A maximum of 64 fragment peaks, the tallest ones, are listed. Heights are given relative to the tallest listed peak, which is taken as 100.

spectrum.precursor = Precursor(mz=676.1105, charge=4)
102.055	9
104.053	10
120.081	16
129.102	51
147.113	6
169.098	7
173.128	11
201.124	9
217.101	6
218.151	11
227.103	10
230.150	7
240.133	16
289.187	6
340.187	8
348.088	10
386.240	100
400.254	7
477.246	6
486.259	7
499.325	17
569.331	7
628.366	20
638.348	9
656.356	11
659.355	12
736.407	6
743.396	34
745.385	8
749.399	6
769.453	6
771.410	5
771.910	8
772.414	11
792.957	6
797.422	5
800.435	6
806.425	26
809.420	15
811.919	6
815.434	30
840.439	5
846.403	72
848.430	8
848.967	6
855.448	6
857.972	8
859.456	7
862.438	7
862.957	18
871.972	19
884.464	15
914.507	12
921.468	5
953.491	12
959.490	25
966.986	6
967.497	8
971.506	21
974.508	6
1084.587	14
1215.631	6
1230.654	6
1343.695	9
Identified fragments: 147.113 y1 +K | 218.151 y2 +A | 289.187 y3 +A | 386.240 y4 +P | 499.325 y5 +I | 628.366 y6 +E | 743.396 y7 +D | 846.403 y8 +C | 959.490 y9 +L | 1230.654 y12 +ASI | 809.420 y15^2 +MQK | 966.986 y18^2 +DSI | 749.399 y21^3 +LSL | 230.150 b2 +KT | 569.331 b5 +PEL | 656.356 b6 +S | 769.453 b7 +L | 884.464 b8 +D | 971.506 b9 +S | 486.259 b9^2 | 1084.587 b10 +I | 1215.631 b11 +M | 1343.695 b12 +Q | 736.407 b13^2 +K | 771.910 b14^2 +A | 815.434 b15^2 +S | 871.972 b16^2 +I | 129.102 y1-H2O | 201.124 y2-NH3 | 638.348 b6-H2O | 953.491 b9-H2O | 477.246 b9-H2O^2 | 806.425 b15-H2O^2 | 862.957 b16-H2O^2 | 169.098 internal-PA | 217.101 internal-LC | 227.103 internal-PE | 240.133 internal-PAA | 340.187 internal-PEL | 348.088 internal-CDE | 400.254 internal-KASI | 102.055 imm E | 104.053 imm M | 772.414 b14^2 isotope
Top candidate: KTPELSLDSIMQKASILCDEIPAAK
P(correct): 99%
Alternatives: none found
Molecular formula: C117H201N29O39S2 | Precursor error: +1.9 ppm | Matched intensity: 83% | Backbone bonds with an ion: 22 of 24 | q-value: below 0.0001 | Protein: Transporter, hydrophobe/amphiphile efflux-1 (HAE1) family (Amuc_2030, B2UP69) | Location: 632-656 | Measured neutral mass: 2700.413 Da | Residues the ladder does not order: K1-T2, P3-E4

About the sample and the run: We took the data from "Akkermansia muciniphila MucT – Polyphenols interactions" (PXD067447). Sample: Akkermansia muciniphila ATCC BAA-835. Digestion of the proteins employed trypsin. Tandem mass spectra were obtained on Orbitrap Exploris 480 by means of HCD fragmentation.